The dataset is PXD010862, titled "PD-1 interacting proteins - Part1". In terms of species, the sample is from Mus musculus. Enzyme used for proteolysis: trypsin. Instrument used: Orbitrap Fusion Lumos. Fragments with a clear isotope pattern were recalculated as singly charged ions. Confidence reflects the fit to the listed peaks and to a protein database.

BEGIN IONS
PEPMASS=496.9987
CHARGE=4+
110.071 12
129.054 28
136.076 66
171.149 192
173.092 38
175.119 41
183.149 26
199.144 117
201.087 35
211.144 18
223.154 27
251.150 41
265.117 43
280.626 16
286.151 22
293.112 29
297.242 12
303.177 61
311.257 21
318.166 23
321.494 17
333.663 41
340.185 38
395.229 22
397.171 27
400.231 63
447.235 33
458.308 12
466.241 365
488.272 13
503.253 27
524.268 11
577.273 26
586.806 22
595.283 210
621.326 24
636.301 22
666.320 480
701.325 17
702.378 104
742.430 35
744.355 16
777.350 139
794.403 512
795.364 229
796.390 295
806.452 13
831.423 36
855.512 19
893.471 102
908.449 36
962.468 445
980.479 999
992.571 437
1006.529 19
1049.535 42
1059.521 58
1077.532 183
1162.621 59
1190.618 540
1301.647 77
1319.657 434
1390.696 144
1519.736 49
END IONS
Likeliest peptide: KRDPPSDPSPLEAEYQR, very high, 99%
Modified residues: none
Chemical formula: C85H133N25O30
Theoretical neutral mass: 1983.9650 Da
Mass error: +0.3 ppm
Protein match: Receptor-type tyrosine-protein phosphatase C (Ptprc, P06800)
Organism: Mus musculus
Order taken from the database: K1-D3, P4-D7, P8-S9
Explained peaks: Y immonium at 136.076, int. EA-CO at 173.092, y1 at 175.119, int. PL-CO at 183.149, int. EA at 201.087, int. PL at 211.144, int. EY-CO at 265.117, y2-NH3 at 286.151, int. EY at 293.112, y2 at 303.177, y5++ at 333.663, int. PLE at 340.185, int. PSPL at 395.229, int. DPPS at 397.171, b3 at 400.231, y3 at 466.241, y8++ at 503.253, int. PSPLE at 524.268, y4-H2O at 577.273, b11-H2O++ at 586.806, y4 at 595.283, y5 at 666.320, y6-H2O at 777.350, y6 at 795.364, b7 at 796.390, y7 at 908.449, b9-H2O at 962.468, b9 at 980.479, a10 at 1049.535, b10-H2O at 1059.521, b10 at 1077.532, a11 at 1162.621, b11 at 1190.618, b12-H2O at 1301.647, b12 at 1319.657, b13 at 1390.696, b14 at 1519.736